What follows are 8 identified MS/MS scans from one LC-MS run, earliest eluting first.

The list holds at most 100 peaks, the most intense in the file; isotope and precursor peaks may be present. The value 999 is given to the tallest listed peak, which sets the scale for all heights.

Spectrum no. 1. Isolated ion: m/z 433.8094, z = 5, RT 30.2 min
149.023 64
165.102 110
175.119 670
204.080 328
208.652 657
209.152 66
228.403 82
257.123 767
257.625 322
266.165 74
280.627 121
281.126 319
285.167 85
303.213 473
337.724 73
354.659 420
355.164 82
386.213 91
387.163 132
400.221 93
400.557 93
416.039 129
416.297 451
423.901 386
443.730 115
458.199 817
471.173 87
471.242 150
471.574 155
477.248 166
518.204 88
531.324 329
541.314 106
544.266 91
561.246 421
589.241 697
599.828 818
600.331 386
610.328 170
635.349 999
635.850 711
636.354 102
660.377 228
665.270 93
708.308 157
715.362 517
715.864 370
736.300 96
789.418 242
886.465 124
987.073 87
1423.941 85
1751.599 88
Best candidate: ADRDMFC[Carbamidomethyl]AGRVPEEDLKR
Estimated probability: 99%
Competing matches: n/a
Fragment assignments:
175.12: y1
303.21: y2
416.30: y3
208.65: y3^2
531.32: y4
266.17: y4^2
660.38: y5
789.42: y6
886.47: y7
443.73: y7^2
599.83: y10^2
400.22: y10^3
635.35: y11^2
423.90: y11^3
715.36: y12^2
477.25: y12^3
458.20: b4
589.24: b5
736.30: b6
561.25: a5
708.31: a6
285.17: internal AGR
387.16: internal DRD
471.17: internal PEED
518.20: internal DRDM
209.15: y3^2+i
400.56: y10^3+i
600.33: y10^2+i
635.85: y11^2+i
636.35: y11^2+2i
715.86: y12^2+i

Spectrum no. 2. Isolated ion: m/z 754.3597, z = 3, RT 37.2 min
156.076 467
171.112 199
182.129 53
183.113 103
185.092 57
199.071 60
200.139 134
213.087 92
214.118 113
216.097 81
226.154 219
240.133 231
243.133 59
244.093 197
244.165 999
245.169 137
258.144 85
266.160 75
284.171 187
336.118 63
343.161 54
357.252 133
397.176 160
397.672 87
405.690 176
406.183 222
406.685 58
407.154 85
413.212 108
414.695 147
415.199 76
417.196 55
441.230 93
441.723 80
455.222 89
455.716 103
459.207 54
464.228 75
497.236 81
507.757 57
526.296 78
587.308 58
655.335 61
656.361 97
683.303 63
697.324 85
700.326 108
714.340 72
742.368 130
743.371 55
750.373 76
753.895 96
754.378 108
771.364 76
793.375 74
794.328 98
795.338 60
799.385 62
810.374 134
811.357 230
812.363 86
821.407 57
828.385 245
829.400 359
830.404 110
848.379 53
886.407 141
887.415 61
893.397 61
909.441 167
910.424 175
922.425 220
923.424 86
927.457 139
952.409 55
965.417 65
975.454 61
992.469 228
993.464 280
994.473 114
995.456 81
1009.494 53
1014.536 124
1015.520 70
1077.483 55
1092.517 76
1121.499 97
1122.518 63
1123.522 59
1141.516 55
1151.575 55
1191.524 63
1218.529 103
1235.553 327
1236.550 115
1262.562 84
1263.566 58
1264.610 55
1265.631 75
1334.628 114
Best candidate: QVKDNENVVNEYSSELEKH
Estimated probability: 99%
Competing matches: n/a
Fragment assignments:
156.08: y1
284.17: y2
413.21: y3
526.30: y4
655.34: y5
742.37: y6
829.40: y7
992.47: y8
1121.50: y9
1235.55: y10
1334.63: y11
714.34: b6
828.39: b7
414.70: b7^2
927.46: b8
464.23: b8^2
266.16: y2-H2O
975.45: y8-NH3
1218.53: y10-NH3
697.32: b6-NH3
810.37: b7-H2O
811.36: b7-NH3
405.69: b7-H2O^2
406.18: b7-NH3^2
909.44: b8-H2O
910.42: b8-NH3
455.22: b8-H2O^2
455.72: b8-NH3^2
1009.49: b9-NH3
200.14: a2
214.12: internal NV
216.10: internal NE-CO
240.13: internal EK-H2O
243.13: internal EL
244.09: internal NE
258.14: internal EK
343.16: internal ENV
407.15: internal NEY
417.20: internal SSEL
459.21: internal SELE
406.69: b7-NH3^2+i
415.20: b7^2+i
743.37: y6+i
812.36: b7-NH3+i
830.40: y7+i
993.46: y8+i
994.47: y8+2i
1236.55: y10+i

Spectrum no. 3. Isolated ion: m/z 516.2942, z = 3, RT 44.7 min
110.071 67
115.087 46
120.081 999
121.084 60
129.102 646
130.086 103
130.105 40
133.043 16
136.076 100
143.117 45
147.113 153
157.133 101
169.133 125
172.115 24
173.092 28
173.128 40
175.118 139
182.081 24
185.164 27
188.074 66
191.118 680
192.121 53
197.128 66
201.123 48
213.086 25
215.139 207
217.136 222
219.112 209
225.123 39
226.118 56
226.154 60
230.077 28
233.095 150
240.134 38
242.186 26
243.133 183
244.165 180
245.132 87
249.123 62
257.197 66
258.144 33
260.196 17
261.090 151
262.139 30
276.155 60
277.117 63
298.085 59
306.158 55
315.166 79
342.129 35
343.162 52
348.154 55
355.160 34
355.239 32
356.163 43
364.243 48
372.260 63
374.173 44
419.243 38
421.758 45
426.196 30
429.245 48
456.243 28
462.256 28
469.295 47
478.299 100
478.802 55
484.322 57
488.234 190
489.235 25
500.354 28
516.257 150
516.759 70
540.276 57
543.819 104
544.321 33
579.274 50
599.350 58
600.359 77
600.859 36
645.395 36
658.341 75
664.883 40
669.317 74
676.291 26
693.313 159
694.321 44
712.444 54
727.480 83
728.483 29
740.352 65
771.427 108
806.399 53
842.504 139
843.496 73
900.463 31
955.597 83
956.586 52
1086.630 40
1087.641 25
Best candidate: AFELMLDGGLKKPK
Estimated probability: 99%
Competing matches: n/a
Fragment assignments:
147.11: y1
244.17: y2
372.26: y3
500.35: y4
727.48: y7
364.24: y7^2
842.50: y8
421.76: y8^2
955.60: y9
478.30: y9^2
1086.63: y10
543.82: y10^2
600.36: y11^2
664.88: y12^2
219.11: b2
348.15: b3
129.10: y1-H2O
130.09: y1-NH3
226.15: y2-H2O
469.30: y9-H2O^2
191.12: a2
230.08: internal DGG
343.16: internal LDGG
356.16: internal ELM-H2O
374.17: internal ELM
120.08: immonium F
121.08: immonium F+i
130.11: y1-H2O+i
192.12: a2+i
478.80: y9^2+i
544.32: y10^2+i
600.86: y11^2+i
728.48: y7+i
1087.64: y10+i

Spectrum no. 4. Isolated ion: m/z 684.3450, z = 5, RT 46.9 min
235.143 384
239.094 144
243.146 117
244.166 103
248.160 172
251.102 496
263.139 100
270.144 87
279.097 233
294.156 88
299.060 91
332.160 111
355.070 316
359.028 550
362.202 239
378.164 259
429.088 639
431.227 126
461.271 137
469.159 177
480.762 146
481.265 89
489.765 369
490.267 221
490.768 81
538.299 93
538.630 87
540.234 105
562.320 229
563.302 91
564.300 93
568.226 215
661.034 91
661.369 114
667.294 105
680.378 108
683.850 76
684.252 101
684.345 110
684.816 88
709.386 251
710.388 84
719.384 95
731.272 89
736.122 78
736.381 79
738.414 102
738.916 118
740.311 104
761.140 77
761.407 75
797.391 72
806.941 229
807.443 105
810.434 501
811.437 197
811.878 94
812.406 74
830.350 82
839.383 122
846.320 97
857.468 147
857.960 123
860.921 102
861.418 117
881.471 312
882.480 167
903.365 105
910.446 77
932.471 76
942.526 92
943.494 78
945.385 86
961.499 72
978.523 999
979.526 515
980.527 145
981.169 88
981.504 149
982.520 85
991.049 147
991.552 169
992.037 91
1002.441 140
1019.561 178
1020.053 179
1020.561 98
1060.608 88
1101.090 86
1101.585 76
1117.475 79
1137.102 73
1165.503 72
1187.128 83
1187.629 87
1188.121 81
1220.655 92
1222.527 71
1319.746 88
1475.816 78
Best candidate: VDYVNC[Carbamidomethyl]GHVTAYGPGLTHGVVNKPATFTVNTK via the M+1 peak
Estimated probability: 90%
Competing matches: n/a
Fragment assignments:
248.16: y2
362.20: y3
461.27: y4
562.32: y5
709.39: y6
810.43: y7
881.47: y8
978.52: y9
489.77: y9^2
1220.66: y11
1319.75: y12
1475.82: y14
738.41: y14^2
806.94: y15^2
538.30: y15^3
857.47: y16^2
942.53: y18^2
991.05: y19^2
661.03: y19^3
1019.56: y20^2
1101.09: y21^2
1187.13: y23^2
378.16: b3
945.39: b8
961.50: y9-NH3
480.76: y9-H2O^2
982.52: y19-NH3^2
235.14: internal YV-CO
243.15: internal NK
251.10: internal DY-CO
263.14: internal YV
270.14: internal PAT
279.10: internal DY
294.16: internal GHV
469.16: internal NC[Carbamidomethyl]GH
481.27: y9-H2O^2+i
490.27: y9^2+i
490.77: y9^2+2i
538.63: y15^3+i
661.37: y19^3+i
710.39: y6+i
738.92: y14^2+i
807.44: y15^2+i
811.44: y7+i
882.48: y8+i
979.53: y9+i
980.53: y9+2i
991.55: y19^2+i
1101.59: y21^2+i
1187.63: y23^2+i
1188.12: y23^2+2i

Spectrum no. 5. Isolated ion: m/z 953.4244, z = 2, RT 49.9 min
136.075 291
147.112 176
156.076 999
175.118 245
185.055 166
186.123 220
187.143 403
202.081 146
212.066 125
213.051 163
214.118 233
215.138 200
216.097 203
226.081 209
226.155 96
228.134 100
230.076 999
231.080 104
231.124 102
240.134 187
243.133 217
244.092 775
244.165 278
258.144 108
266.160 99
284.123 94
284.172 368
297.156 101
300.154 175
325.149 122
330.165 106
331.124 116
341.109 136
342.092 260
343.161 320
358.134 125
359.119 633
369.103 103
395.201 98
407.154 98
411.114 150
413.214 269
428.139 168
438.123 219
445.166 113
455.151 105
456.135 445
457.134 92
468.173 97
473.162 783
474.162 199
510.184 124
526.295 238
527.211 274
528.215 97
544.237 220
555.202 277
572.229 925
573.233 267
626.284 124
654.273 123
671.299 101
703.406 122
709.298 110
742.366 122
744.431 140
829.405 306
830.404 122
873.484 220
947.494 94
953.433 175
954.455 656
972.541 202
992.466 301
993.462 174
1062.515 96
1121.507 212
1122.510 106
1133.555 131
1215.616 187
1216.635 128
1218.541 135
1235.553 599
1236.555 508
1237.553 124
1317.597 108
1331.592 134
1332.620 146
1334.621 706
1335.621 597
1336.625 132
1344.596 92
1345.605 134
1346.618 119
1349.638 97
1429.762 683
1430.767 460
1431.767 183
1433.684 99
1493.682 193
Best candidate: DNENVVNEYSSELEKH
Estimated probability: 99%
Competing matches: n/a
Fragment assignments:
156.08: y1
284.17: y2
413.21: y3
526.30: y4
742.37: y6
829.41: y7
992.47: y8
1121.51: y9
1235.55: y10
1334.62: y11
1433.68: y12
230.08: b2
359.12: b3
473.16: b4
572.23: b5
671.30: b6
266.16: y2-H2O
395.20: y3-H2O
1317.60: y11-NH3
212.07: b2-H2O
213.05: b2-NH3
341.11: b3-H2O
342.09: b3-NH3
455.15: b4-H2O
456.14: b4-NH3
555.20: b5-NH3
654.27: b6-NH3
202.08: a2
331.12: a3
445.17: a4
544.24: a5
186.12: internal NV-CO
214.12: internal NV
215.14: internal EL-CO
216.10: internal NE-CO
226.08: internal NE-H2O
240.13: internal EK-H2O
243.13: internal EL
244.09: internal NE
258.14: internal EK
325.15: internal ENV-H2O
330.17: internal SEL
343.16: internal ENV
358.13: internal NEN
407.15: internal NEY
136.08: immonium Y
231.08: b2+i
474.16: b4+i
573.23: b5+i
830.40: y7+i
993.46: y8+i
1122.51: y9+i
1236.56: y10+i
1237.55: y10+2i
1335.62: y11+i
1336.63: y11+2i

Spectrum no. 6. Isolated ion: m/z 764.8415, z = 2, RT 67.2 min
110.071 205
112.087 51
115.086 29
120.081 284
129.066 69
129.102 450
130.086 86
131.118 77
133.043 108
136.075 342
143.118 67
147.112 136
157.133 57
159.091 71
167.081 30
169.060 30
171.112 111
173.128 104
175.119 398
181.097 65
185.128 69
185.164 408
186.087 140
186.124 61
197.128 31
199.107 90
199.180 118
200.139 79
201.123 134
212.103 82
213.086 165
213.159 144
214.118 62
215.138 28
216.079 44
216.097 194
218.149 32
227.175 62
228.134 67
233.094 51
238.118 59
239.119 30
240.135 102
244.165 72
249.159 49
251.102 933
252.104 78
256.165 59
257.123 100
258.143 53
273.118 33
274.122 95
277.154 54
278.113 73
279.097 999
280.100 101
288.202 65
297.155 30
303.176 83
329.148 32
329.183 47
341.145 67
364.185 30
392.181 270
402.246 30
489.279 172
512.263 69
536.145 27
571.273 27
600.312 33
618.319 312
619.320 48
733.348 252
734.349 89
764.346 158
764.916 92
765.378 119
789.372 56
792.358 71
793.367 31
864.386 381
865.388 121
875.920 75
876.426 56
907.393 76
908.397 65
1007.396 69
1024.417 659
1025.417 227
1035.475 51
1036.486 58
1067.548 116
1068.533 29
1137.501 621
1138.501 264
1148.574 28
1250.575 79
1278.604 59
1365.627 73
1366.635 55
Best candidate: DYILC[Carbamidomethyl]MDESNLR
Estimated probability: 99%
Competing matches: n/a
Fragment assignments:
175.12: y1
288.20: y2
402.25: y3
489.28: y4
618.32: y5
733.35: y6
864.39: y7
1024.42: y8
1137.50: y9
1250.58: y10
279.10: b2
392.18: b3
600.31: y5-H2O
1007.40: y8-NH3
251.10: a2
364.19: a3
199.18: internal IL-CO
200.14: internal NL-CO
227.18: internal IL
228.13: internal NL
249.16: internal YI-CO
274.12: internal LC[Carbamidomethyl]
277.15: internal YI
536.15: internal C[Carbamidomethyl]MDE
112.09: immonium R-NH3
133.04: immonium C(cam)
136.08: immonium Y
252.10: a2+i
280.10: b2+i
619.32: y5+i
734.35: y6+i
865.39: y7+i
1025.42: y8+i
1138.50: y9+i

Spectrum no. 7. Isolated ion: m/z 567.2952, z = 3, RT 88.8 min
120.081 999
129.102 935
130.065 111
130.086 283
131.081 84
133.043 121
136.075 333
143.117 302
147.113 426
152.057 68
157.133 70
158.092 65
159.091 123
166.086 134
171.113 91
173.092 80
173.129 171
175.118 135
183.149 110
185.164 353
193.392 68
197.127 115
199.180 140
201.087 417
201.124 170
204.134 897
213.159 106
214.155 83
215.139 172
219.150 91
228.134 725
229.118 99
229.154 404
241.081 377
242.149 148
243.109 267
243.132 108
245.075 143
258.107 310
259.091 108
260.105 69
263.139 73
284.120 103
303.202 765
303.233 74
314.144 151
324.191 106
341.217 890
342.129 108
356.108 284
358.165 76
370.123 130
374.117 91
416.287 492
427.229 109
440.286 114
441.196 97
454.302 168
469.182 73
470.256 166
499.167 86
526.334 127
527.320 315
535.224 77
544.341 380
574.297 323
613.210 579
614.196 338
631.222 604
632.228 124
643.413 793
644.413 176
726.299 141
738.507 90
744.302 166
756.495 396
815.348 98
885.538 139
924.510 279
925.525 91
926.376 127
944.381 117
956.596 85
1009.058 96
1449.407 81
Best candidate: QEEEDLAEIVQLVGK
Estimated probability: 99%
Competing matches: n/a
Fragment assignments:
147.11: y1
204.13: y2
303.20: y3
416.29: y4
544.34: y5
643.41: y6
756.50: y7
885.54: y8
258.11: b2
631.22: b5
744.30: b6
815.35: b7
944.38: b8
129.10: y1-H2O
130.09: y1-NH3
527.32: y5-NH3
526.33: y10-H2O^2
241.08: b2-NH3
370.12: b3-NH3
499.17: b4-NH3
613.21: b5-H2O
614.20: b5-NH3
726.30: b6-H2O
926.38: b8-H2O
173.09: internal AE-CO
185.16: internal IV-CO
201.09: internal AE
201.12: internal DL-CO
213.16: internal IV
214.16: internal QL-CO
215.14: internal EI-CO
228.13: internal VQ
229.12: internal DL
242.15: internal QL
243.13: internal EI
245.08: internal ED
259.09: internal EE
341.22: internal IVQ
356.11: internal EED-H2O
374.12: internal EED
440.29: internal VQLV
454.30: internal IVQL
632.23: b5+i
644.41: y6+i

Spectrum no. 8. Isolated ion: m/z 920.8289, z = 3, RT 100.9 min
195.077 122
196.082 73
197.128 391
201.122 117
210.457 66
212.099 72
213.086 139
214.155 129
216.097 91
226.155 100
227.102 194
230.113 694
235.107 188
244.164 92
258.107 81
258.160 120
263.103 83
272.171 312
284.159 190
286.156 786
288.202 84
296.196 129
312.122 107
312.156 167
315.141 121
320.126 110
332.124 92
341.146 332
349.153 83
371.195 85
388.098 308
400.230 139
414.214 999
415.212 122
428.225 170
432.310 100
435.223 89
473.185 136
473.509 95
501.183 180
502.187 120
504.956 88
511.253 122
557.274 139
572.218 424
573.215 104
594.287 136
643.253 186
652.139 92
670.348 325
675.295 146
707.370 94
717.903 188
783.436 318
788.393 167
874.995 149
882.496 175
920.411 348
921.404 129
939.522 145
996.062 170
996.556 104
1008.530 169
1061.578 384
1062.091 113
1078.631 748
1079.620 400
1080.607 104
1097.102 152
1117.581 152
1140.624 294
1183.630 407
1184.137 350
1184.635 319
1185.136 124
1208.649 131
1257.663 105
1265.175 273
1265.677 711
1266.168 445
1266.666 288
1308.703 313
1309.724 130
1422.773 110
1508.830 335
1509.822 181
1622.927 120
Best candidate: VWQIPEN[Deamidated]GLTLSLTEPVVILEGHSK
Estimated probability: 90%
Competing matches: n/a
Fragment assignments:
428.23: y4
557.27: y5
670.35: y6
783.44: y7
882.50: y8
1078.63: y10
1308.70: y12
1508.83: y14
1117.58: y21^2
286.16: b2
414.21: b3
1061.58: y10-NH3
258.16: a2
296.20: internal PVV
1509.82: y14+i

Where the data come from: The biological source of the sample is Homo sapiens. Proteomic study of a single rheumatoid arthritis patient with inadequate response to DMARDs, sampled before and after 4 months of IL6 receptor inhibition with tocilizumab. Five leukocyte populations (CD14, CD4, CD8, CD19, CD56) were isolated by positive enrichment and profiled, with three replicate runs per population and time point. Sample details: clinical group: rheumatoid arthritis; material: CD8+ T cells; method: LC-MS/MS Q Exactive. The experiment used HCD for fragmentation.